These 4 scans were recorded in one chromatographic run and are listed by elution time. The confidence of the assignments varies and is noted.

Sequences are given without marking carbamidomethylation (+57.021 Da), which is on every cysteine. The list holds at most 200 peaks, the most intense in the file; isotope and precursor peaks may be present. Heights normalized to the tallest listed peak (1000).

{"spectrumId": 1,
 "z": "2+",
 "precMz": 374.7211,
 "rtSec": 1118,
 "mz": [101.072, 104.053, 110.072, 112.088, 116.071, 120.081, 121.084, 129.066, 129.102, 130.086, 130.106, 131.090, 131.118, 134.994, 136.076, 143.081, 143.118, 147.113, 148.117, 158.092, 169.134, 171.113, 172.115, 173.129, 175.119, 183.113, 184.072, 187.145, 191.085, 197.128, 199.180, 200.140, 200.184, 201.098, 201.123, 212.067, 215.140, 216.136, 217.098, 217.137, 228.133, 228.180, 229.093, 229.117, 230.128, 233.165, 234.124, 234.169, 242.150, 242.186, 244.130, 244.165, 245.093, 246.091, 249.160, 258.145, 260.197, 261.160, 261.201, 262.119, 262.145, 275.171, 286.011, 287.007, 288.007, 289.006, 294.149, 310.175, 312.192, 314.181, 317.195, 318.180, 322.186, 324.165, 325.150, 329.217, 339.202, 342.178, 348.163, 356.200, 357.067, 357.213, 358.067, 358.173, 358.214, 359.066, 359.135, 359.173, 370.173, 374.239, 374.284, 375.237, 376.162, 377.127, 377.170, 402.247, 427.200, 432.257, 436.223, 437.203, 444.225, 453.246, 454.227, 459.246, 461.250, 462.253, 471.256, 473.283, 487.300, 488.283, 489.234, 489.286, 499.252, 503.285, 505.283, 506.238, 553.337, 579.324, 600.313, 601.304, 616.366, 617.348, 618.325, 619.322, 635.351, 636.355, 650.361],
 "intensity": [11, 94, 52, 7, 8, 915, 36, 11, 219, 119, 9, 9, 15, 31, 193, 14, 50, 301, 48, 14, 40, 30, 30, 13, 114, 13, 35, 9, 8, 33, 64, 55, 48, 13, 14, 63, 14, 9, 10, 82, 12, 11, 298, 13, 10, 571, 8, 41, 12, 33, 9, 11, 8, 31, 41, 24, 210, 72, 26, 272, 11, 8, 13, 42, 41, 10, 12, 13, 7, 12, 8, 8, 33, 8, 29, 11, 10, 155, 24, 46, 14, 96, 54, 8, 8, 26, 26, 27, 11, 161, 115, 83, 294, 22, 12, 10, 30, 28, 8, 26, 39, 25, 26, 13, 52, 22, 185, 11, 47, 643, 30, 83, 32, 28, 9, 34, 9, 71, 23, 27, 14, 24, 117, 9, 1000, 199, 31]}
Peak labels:
m/z 120.08: imm F
m/z 121.08: imm F 13C
m/z 129.10: y1-H2O
m/z 130.09: y1-NH3
m/z 130.11: y1-H2O 13C
m/z 131.09: y1-NH3 13C
m/z 147.11: y1
m/z 148.12: y1 13C
m/z 216.14: y4++
m/z 228.13: GIG internal
m/z 233.17: a2
m/z 234.17: a2 13C
m/z 244.13: y2-NH3
m/z 261.16: b2
m/z 318.18: b3
m/z 342.18: GIGN internal
m/z 471.26: y5-NH3
m/z 488.28: b5
m/z 489.29: b5 13C
Rank 1: FLGIGNK
ID confidence: 0.65
Next best: LFGIGNK (prob. 0.10)
These differ by one swap of neighbours.
Measured neutral mass: 747.428 Da

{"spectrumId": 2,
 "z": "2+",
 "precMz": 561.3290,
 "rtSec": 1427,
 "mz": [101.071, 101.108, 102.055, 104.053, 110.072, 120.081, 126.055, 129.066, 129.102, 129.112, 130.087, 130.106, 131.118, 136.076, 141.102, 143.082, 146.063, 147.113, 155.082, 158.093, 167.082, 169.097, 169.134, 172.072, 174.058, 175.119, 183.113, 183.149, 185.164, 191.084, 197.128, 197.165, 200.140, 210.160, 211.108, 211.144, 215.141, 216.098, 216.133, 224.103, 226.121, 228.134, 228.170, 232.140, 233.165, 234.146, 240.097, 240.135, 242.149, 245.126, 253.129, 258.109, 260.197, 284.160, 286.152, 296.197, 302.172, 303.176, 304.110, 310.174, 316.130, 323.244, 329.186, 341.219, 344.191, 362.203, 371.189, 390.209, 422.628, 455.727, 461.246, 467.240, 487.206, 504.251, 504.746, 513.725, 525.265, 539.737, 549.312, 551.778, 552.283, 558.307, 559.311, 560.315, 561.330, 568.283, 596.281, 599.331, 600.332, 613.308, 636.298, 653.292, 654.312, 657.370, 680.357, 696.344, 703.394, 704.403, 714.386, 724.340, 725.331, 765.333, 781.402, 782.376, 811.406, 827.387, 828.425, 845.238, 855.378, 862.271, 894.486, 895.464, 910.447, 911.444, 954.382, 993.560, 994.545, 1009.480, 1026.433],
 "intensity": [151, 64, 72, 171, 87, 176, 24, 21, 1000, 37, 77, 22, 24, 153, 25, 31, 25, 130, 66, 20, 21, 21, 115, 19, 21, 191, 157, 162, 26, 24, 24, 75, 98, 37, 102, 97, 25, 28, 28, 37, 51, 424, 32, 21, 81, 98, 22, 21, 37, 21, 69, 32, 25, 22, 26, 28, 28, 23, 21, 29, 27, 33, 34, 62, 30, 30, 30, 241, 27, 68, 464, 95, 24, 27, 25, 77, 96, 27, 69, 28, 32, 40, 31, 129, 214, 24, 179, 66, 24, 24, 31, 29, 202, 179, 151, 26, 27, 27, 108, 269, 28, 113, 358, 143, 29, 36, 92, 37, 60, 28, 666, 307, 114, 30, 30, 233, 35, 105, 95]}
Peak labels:
m/z 101.07: imm Q
m/z 101.11: a1
m/z 104.05: imm M
m/z 120.08: imm F
m/z 129.11: imm R
m/z 158.09: y1-NH3
m/z 175.12: y1
m/z 210.16: b2-H2O
m/z 211.14: b2-NH3
m/z 228.17: b2
m/z 286.15: y2-NH3
m/z 323.24: b3-H2O
m/z 549.31: y4
m/z 561.33: parent++
m/z 680.36: y5
m/z 703.39: b6-NH3
m/z 781.40: y6
m/z 894.49: y7
m/z 993.56: y8
Rank 1: KVITMFVQR
ID confidence: 0.99
Molecular formula: C51H88N14O12S
Precursor error: +0.7 ppm
Protein: X-ray repair cross-complementing protein 5 (XRCC5, P13010)
Protein's organism: Homo sapiens
Measured neutral mass: 1120.643 Da

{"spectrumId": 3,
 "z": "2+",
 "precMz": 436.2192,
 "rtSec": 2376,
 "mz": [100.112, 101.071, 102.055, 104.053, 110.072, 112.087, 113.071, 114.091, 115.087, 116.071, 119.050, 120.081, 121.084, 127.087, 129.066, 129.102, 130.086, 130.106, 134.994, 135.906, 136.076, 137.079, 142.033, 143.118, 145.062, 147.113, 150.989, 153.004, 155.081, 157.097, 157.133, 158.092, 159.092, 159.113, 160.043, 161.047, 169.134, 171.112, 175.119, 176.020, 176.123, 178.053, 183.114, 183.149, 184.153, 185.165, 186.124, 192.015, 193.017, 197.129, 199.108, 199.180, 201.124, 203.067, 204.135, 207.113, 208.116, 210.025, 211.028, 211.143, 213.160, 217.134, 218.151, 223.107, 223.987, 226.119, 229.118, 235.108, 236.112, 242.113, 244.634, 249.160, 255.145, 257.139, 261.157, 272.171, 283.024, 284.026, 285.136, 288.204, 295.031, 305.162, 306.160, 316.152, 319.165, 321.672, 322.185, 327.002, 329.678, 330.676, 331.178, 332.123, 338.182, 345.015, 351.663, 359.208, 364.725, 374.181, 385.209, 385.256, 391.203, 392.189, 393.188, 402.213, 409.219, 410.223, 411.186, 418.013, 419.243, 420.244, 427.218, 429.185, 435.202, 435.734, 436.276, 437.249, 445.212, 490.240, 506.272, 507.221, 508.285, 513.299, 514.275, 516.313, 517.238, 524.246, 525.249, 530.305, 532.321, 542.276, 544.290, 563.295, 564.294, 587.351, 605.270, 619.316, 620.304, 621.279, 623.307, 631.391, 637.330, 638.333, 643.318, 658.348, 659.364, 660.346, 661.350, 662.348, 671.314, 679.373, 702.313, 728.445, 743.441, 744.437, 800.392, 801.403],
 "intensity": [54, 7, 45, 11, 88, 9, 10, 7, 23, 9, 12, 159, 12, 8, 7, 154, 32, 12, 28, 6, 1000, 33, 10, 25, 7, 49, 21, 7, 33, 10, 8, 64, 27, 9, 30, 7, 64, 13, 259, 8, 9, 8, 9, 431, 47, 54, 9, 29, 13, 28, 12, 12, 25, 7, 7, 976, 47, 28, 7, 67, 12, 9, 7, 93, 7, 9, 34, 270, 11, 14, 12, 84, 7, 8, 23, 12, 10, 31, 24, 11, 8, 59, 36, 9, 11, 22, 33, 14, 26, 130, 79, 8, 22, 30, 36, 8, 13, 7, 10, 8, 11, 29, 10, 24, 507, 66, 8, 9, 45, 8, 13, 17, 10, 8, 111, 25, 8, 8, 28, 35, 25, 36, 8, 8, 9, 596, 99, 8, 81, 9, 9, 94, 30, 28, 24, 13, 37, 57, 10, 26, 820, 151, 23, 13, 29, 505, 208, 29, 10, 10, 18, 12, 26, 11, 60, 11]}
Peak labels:
m/z 112.09: imm R-NH3
m/z 120.08: imm F
m/z 121.08: imm F 13C
m/z 136.08: imm Y
m/z 137.08: imm Y 13C
m/z 158.09: y1-NH3
m/z 175.12: y1
m/z 176.12: y1 13C
m/z 201.12: ID-CO internal
m/z 203.07: DS internal
m/z 207.11: a2
m/z 208.12: a2 13C
m/z 229.12: ID internal
m/z 235.11: b2
m/z 236.11: b2 13C
m/z 305.16: y2-NH3
m/z 316.15: IDS internal
m/z 319.17: y5++
m/z 322.19: y2
m/z 392.19: y3-NH3
m/z 409.22: y3
m/z 410.22: y3 13C
m/z 445.21: b4-H2O
m/z 507.22: y4-NH3
m/z 524.25: y4
m/z 525.25: y4 13C
m/z 619.32: y5-H2O
m/z 620.30: y5-NH3
m/z 637.33: y5
m/z 638.33: y5 13C
m/z 800.39: y6
Rank 1: AYIDSFR
ID confidence: 0.99
Molecular formula: C40H58N10O12
Precursor error: +0.3 ppm
Protein: Aspartate--tRNA ligase, cytoplasmic (DARS1, P14868)
Protein's organism: Homo sapiens
Measured neutral mass: 870.424 Da

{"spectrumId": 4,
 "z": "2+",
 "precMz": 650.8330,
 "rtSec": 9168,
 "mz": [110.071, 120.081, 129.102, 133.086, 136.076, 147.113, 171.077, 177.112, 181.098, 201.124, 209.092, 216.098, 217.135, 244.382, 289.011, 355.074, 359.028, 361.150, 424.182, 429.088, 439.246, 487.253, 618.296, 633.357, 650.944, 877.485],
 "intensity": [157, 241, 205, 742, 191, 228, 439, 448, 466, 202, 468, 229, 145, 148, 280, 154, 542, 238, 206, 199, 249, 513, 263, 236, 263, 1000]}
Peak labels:
m/z 120.08: imm F
m/z 129.10: y1-H2O
m/z 147.11: y1
m/z 181.10: a2
m/z 209.09: b2
m/z 216.10: TN internal
m/z 424.18: b4
m/z 439.25: y7++
m/z 487.25: PFLE internal
m/z 618.30: PFLEM internal
m/z 633.36: y5
m/z 877.49: y7
Rank 1: [Gln->pyro-Glu]-QPTNPFLEMIK
ID confidence: 0.90
Molecular formula: C60H93N13O17S
Precursor error: -1.4 ppm
Protein: Sister chromatid cohesion protein PDS5 homolog B (PDS5B, Q9NTI5)
Protein's organism: Homo sapiens
Measured neutral mass: 1299.651 Da

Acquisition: The material is from Homo sapiens. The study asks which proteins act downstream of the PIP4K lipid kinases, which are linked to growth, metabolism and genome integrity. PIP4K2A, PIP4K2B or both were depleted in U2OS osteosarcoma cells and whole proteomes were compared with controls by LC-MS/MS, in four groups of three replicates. The protease here was trypsin. Mass spectrometer: Q Exactive.